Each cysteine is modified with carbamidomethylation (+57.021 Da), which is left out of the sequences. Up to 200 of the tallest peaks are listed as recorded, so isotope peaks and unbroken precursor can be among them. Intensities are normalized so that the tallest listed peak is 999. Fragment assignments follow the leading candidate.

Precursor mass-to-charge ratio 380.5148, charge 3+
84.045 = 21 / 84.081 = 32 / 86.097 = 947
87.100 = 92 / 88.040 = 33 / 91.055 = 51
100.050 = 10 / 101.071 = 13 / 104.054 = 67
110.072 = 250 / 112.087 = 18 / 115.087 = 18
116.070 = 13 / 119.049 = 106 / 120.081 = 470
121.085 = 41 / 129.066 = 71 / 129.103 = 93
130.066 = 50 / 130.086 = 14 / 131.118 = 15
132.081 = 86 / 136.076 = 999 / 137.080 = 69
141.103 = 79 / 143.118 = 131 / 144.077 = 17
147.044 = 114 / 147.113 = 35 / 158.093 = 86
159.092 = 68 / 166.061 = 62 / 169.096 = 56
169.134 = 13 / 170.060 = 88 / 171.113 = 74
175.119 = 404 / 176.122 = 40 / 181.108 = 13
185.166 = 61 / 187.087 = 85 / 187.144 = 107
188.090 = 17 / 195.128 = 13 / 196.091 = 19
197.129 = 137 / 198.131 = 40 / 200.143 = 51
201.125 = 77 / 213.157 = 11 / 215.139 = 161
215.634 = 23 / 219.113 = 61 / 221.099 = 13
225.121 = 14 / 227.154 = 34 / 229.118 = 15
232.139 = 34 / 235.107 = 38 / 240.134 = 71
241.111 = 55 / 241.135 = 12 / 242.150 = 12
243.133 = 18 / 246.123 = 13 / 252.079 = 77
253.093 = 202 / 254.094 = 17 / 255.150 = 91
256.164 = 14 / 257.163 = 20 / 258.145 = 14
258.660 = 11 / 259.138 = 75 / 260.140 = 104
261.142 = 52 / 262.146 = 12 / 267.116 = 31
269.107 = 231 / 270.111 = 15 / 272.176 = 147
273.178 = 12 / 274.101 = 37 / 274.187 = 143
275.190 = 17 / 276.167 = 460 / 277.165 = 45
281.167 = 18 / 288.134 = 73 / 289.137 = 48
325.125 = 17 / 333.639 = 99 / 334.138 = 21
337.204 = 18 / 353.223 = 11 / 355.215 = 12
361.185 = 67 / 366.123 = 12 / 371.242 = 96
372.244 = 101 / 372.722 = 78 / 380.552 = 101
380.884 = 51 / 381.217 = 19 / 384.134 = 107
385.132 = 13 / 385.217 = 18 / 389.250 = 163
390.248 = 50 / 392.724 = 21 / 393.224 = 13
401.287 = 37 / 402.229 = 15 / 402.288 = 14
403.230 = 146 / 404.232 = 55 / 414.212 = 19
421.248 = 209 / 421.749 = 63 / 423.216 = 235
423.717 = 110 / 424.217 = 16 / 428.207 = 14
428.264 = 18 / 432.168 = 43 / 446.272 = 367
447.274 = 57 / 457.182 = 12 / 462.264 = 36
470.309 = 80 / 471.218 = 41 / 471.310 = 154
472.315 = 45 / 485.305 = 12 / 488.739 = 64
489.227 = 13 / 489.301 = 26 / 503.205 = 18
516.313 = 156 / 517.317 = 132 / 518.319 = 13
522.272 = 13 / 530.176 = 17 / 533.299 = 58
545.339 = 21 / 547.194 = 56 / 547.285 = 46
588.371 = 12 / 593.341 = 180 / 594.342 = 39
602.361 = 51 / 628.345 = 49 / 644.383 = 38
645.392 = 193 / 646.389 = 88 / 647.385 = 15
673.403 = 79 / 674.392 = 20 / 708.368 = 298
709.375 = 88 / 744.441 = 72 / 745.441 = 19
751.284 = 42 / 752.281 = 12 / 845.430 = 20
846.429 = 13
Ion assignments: 136.076 immonium Y, 86.097 immonium L/I, 120.081 immonium F, 276.167 y(2), 175.119 y(1), 446.272 y(4), 708.368 y(6), 110.072 immonium H, 423.216 y(7)(2+), 269.107 internal MH, 253.093 internal HD, 593.341 y(5), 389.250 y(3), 215.139 internal LT, 197.129 internal LT-H2O, 143.118 internal GL-CO, 423.717 y(7)(2+) isotope, 187.144 internal LT-CO, 384.134 internal MHD, 371.242 y(3)-H2O, 87.100 immonium L/I isotope, 709.375 y(6) isotope, 158.093 y(1)-NH3, 259.138 y(2)-NH3, 171.113 internal GL, 137.080 immonium Y isotope, 104.054 immonium M, 488.739 y(8)(2+), 447.274 y(4) isotope, 547.194 b(4), 241.111 internal MH-CO, 432.168 b(3), 751.284 b(6), 121.085 immonium F isotope, 176.122 y(1) isotope, 198.131 internal LT-H2O isotope, 594.342 y(5) isotope, 274.101 b(4)(2+), 88.040 immonium D, 267.116 a(2), 845.430 y(7), 414.212 y(7)-H2O(2+), 428.264 y(4)-H2O, 112.087 immonium R-NH3, 254.094 internal HD isotope, 424.217 y(7)(2+) 2nd isotope, 270.111 internal MH isotope, 195.128 y(3)(2+), 846.429 y(7) isotope, 457.182 internal HDFG, 752.281 b(6) isotope
Match: YMHDFGLTR
Estimated confidence: very high, 99%
Calculated mass: 1138.5230 Da | Explained intensity: 57% | Protein's organism: Frankia alni | Order not shown by the fragments: none

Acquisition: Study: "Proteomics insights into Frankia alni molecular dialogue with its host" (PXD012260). Species of origin: Frankia alni ACN14a. The sample: strain: ACN14a. The protein sample was treated with trypsin for digestion. Source instrument: Q Exactive.